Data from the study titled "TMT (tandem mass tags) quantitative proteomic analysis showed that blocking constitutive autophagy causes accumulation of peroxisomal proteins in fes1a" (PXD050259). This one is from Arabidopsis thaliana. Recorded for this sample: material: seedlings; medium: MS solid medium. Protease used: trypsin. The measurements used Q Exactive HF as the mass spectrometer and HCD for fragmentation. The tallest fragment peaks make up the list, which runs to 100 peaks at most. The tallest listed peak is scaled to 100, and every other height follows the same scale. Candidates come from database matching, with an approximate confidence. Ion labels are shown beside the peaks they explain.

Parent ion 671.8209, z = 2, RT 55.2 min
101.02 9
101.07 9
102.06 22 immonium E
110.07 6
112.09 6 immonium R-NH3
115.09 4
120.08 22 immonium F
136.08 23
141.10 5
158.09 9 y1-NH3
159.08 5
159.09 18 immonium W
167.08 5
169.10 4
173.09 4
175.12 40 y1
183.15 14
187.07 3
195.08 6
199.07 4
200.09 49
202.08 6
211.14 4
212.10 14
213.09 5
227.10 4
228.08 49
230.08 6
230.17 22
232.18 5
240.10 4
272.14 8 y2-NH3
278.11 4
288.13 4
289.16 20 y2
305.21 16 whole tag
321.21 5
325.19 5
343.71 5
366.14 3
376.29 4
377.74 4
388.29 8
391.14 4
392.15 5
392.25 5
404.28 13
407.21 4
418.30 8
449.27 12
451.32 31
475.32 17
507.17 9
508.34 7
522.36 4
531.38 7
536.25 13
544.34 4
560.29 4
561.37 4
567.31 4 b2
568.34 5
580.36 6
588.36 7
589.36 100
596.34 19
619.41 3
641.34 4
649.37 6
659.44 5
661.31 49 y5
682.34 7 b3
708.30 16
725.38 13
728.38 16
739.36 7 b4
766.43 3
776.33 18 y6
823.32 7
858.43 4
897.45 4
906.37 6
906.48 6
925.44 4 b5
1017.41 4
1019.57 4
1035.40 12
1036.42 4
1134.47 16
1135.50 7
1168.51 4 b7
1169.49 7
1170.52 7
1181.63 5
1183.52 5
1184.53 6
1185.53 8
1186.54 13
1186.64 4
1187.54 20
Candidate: (tmtpro)-FDDGWENR
Chance of being right: 98%
Mods: a TMTpro tag on the N-terminus | Formula: C53[13C]7H84N14[15N]2O19 | Explained intensity: 24% | Cleavages seen: 6 of 7 | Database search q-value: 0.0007